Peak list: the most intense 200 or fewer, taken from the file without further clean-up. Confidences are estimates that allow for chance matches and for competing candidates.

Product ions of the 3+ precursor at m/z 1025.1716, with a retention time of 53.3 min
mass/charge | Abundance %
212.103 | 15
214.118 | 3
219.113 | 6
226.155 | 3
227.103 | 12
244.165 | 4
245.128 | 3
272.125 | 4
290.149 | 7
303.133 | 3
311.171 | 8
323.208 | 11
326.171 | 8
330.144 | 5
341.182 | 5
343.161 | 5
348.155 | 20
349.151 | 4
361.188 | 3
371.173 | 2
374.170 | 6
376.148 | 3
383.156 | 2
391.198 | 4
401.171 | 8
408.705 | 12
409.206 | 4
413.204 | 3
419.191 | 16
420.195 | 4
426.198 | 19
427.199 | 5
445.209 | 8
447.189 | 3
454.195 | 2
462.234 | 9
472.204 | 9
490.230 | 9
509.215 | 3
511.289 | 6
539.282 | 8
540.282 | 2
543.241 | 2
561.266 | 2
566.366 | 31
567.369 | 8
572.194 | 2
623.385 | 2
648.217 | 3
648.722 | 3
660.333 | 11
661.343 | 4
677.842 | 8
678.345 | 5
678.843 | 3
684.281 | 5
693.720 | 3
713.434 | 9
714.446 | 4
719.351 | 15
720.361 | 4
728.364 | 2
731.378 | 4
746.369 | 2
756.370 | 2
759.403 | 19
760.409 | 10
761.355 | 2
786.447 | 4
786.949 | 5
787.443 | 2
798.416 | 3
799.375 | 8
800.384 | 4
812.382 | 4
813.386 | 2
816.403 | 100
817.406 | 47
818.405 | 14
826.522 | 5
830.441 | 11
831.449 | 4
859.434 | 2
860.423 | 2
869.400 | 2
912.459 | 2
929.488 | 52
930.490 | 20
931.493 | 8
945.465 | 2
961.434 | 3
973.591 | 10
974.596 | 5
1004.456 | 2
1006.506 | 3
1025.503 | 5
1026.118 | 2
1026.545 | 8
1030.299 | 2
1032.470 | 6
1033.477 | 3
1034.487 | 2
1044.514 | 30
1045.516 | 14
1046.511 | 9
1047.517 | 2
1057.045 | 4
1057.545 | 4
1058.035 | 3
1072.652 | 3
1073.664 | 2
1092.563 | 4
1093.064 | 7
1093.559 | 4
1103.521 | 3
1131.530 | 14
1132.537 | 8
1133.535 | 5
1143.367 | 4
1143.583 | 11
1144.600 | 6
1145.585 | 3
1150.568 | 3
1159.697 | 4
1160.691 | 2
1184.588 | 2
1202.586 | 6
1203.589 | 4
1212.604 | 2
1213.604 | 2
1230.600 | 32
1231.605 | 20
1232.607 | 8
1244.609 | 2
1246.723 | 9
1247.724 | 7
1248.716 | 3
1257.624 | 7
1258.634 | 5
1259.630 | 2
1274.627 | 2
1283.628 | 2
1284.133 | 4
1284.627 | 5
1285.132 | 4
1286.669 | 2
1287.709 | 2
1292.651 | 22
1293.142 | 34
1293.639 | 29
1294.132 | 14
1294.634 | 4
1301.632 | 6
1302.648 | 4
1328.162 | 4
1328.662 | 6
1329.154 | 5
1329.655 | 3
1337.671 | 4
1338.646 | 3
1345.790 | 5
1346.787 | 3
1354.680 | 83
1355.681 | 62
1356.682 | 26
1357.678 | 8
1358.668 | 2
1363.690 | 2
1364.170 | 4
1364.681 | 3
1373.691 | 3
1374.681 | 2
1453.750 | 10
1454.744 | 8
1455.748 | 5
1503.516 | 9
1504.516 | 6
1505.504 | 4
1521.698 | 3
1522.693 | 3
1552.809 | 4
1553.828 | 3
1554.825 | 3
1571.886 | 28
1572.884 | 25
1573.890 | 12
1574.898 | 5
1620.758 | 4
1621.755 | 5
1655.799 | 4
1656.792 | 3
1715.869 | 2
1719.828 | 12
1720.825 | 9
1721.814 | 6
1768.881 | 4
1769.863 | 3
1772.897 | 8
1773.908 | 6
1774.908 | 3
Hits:
#1 AEFAAPSTDAPDKGYVVPNVDLPPLC(+57.02)SSR - 98%
Mods: carbamidomethylation on C26
Elemental formula: C135H209N35O45S
Calculated mass: 3072.4863 Da
Error: +2.2 ppm
Explained intensity: 62%
Backbone bonds with an ion: 17 of 28
Protein: Exosome complex component RRP43 (EXOSC8, Q96B26)
Location: 64-92
Protein's organism: Homo sapiens
Measured neutral mass: 3072.493 Da
Matched peaks:
212.103  internal-PN
214.118  internal-NV
219.113  internal-FA
245.128  y2-NH3
290.149  internal-FAA
311.171  internal-VPN
326.171  internal-DLP
330.144  b3-H2O
341.182  internal-PDK
348.155  b3
371.173  internal-PLC(+57.02)
391.198  a4
408.705  y7 2+
409.206  y7 2+ 13C
419.191  b4
420.195  b4 13C
426.198  internal-PNVD
427.199  internal-PNVD 13C
462.234  a5
472.204  internal-PSTDA
490.230  b5
509.215  y4
539.282  internal-PNVDL
540.282  internal-PNVDL 13C
561.266  internal-PDKGY
660.333  internal-PDKGYV
677.842  y12 2+
678.345  y12 2+ 13C
678.843  y12 2+ 13C2
719.351  y6
720.361  y6 13C
761.355  b15 2+
799.375  y7-NH3
800.384  y7-NH3 13C
816.403  y7
817.406  y7 13C
818.405  y7 13C2
860.423  b17 2+
912.459  y8-NH3
929.488  y8
930.490  y8 13C
931.493  y8 13C2
961.434  b10
1044.514  y9
1045.516  y9 13C
1046.511  y9 13C2
1047.517  y9 13C3
1057.045  y19 2+
1057.545  y19 2+ 13C
1092.563  y20 2+
1093.064  y20 2+ 13C
1093.559  y20 2+ 13C2
1143.583  y10
1257.624  y11
1258.634  y11 13C
1259.630  y11 13C2
1274.627  b25-NH3 2+
1283.628  y24-H2O 2+
1284.133  y24-H2O 2+ 13C
1284.627  y24-H2O 2+ 13C2
1285.132  y24-H2O 2+ 13C3
1292.651  y24 2+
1293.142  y24 2+ 13C
1293.639  y24 2+ 13C2
1294.132  y24 2+ 13C3
1328.162  y25 2+
1328.662  y25 2+ 13C
1329.154  y25 2+ 13C2
1329.655  y25 2+ 13C3
1354.680  y12
1355.681  y12 13C
1356.682  y12 13C2
1357.678  y12 13C3
1363.690  y26 2+
1453.750  y13
1454.744  y13 13C
1455.748  y13 13C2
1521.698  b15
1522.693  b15 13C
1552.809  y14
1620.758  b16
1621.755  b16 13C
1715.869  y15
1719.828  b17
1720.825  b17 13C
1721.814  b17 13C2
1772.897  y16
1773.908  y16 13C
1774.908  y16 13C2

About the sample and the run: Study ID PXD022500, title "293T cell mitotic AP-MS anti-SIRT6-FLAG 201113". Material from Homo sapiens was analysed. Recorded for this sample: strain: HEK293T; material: cells; treatment: paclitaxel (mitotic arrest); time: mitosis; medium: DMEM with 10% fetal bovine serum; extract: anti-FLAG immunoprecipitation, in-gel digest. The peptides result from digestion with trypsin. MS instrument: Q Exactive HF | fragmentation: HCD.